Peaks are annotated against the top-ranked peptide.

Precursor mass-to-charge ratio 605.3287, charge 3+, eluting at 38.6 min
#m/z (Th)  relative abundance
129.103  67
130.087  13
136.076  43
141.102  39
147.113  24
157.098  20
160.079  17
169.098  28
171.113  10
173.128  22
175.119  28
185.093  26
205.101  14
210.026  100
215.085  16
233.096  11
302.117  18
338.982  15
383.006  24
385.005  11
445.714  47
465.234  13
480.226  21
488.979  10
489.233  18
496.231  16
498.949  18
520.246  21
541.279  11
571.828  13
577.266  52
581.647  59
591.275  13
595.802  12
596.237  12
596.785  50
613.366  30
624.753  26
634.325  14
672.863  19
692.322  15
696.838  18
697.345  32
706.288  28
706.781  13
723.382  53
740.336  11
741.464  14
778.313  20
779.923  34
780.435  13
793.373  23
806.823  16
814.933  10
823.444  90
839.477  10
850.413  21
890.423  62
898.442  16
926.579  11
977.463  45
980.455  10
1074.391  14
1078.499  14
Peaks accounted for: {"y(1) +K": 147.113, "y(6)": 613.366, "y(7) +K": 741.464, "y(9) +GK": 926.579, "y(11)++ +SE": 571.828, "y(13)++ +SD": 672.863, "y(14)++ +T": 723.382, "y(15)++ +L": 779.923, "y(16)++ +S": 823.444, "y(17)+++ +P": 581.647, "b(2) +AP": 169.098, "y(1)-H2O": 129.103, "y(1)-NH3": 130.087, "y(16)-NH3++": 814.933, "a(2)": 141.102}
Possible identities:
1. APSLTSDSEGKKPAQAVK | 99%
Modified residues: none | Formula: C77H132N22O28 | Monoisotopic mass: 1812.9581 Da | Precursor mass error: +3.4 ppm | Intensity explained: 31% | Bonds covered: 10 of 17 | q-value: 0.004 | Source protein: Protein transport protein Sec16A (Sec16a, E9QAT4) | Protein positions: 2099-2116 | Order taken from the database: S6-D7, S8-E9, G10-K11, P13-V17

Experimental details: The sample under study is from Mus musculus. Sample details: material: embryonic stem cells; genotype: Usp7 knockout; treatment: anti-USP7 immunoprecipitation; extract: USP7 immunoprecipitate. Peptides were produced with trypsin as the protease. The peptides were measured on Q Exactive Plus.